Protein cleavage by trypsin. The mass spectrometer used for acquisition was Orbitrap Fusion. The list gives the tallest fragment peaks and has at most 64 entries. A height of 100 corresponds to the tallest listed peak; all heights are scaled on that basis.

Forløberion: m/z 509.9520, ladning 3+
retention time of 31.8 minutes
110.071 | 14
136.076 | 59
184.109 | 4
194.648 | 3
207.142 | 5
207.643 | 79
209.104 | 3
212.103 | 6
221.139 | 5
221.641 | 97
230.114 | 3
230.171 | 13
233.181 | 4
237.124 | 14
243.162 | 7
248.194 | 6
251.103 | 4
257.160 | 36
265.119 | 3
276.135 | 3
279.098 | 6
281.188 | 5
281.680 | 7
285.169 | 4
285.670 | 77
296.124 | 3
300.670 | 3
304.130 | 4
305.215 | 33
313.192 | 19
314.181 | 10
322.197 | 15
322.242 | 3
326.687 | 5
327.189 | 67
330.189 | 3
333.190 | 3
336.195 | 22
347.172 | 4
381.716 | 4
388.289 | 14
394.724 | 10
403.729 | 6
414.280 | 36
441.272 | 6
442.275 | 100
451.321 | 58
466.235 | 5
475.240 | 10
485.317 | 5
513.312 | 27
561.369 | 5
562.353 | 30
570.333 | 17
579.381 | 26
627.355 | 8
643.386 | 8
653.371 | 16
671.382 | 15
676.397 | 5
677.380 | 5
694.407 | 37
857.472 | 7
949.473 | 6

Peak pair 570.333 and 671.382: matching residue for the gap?
With a residue mass of 101.048, threonine (T) matches the gap of 101.049.

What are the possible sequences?
  [+304.2071]-HAGTYDQK[+304.2071] - 0.99

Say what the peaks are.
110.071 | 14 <imm H>
136.076 | 59 <imm Y>
184.109 | 4 <none>
194.648 | 3 <none>
207.142 | 5 <none>
207.643 | 79 <none>
209.104 | 3 <none>
212.103 | 6 <AGT-H2O internal>
221.139 | 5 <none>
221.641 | 97 <b1^2+>
230.114 | 3 <AGT internal>
230.171 | 13 <none>
233.181 | 4 <none>
237.124 | 14 <TY-CO internal>
243.162 | 7 <none>
248.194 | 6 <none>
251.103 | 4 <YD-CO internal>
257.160 | 36 <b2^2+>
265.119 | 3 <TY internal>
276.135 | 3 <none>
279.098 | 6 <YD internal>
281.188 | 5 <none>
281.680 | 7 <y2-NH3^2+>
285.169 | 4 <none>
285.670 | 77 <b3^2+>
296.124 | 3 <none>
300.670 | 3 <none>
304.130 | 4 <none>
305.215 | 33 <cleaved tag>
313.192 | 19 <none>
314.181 | 10 <none>
322.197 | 15 <none>
322.242 | 3 <none>
326.687 | 5 <none>
327.189 | 67 <b4-H2O^2+>
330.189 | 3 <none>
333.190 | 3 <none>
336.195 | 22 <b4^2+>
347.172 | 4 <none>
381.716 | 4 <none>
388.289 | 14 <none>
394.724 | 10 <none>
403.729 | 6 <none>
414.280 | 36 <a1>
441.272 | 6 <none>
442.275 | 100 <b1>
451.321 | 58 <y1>
466.235 | 5 <b6-H2O^2+>
475.240 | 10 <b6^2+>
485.317 | 5 <a2>
513.312 | 27 <b2>
561.369 | 5 <y2-H2O>
562.353 | 30 <y2-NH3>
570.333 | 17 <b3>
579.381 | 26 <y2>
627.355 | 8 <none>
643.386 | 8 <a4>
653.371 | 16 <b4-H2O>
671.382 | 15 <b4>
676.397 | 5 <y3-H2O>
677.380 | 5 <y3-NH3>
694.407 | 37 <y3>
857.472 | 7 <y4>
949.473 | 6 <b6>